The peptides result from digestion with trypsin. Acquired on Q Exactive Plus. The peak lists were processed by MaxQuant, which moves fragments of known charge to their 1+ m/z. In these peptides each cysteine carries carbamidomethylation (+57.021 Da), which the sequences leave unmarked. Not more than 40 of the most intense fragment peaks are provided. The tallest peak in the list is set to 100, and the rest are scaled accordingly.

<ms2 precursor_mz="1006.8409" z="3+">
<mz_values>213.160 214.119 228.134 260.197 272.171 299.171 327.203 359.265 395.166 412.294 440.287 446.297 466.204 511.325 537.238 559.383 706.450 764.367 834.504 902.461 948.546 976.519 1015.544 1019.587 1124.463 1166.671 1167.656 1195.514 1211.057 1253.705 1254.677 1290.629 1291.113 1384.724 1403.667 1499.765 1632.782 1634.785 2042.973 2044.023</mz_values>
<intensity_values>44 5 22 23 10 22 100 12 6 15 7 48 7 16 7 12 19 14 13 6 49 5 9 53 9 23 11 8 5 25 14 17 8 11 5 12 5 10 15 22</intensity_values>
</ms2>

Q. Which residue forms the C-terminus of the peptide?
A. The residue is lysine (K).

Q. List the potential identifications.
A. LVNLAAAEGHPSEVMDMSFANQFLSVLK
Chance of being right: 99%

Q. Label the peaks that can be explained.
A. 260.197 y2 | 359.265 y3 | 446.297 y4 | 559.383 y5 | 706.450 y6 | 834.504 y7 | 948.546 y8 | 1019.587 y9 | 1384.724 y12 | 1499.765 y13 | 2042.973 y18 | 1403.667 y26(2+) | 213.160 b2 | 327.203 b3 | 440.287 b4 | 511.325 b5 | 976.519 b10 | 1634.785 b16 | 412.294 a4 | 214.119 int VN | 228.134 int NL | 299.171 int NLA | 395.166 int AEGH

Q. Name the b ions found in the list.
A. b2, b3, b4, b5, b10 and b16.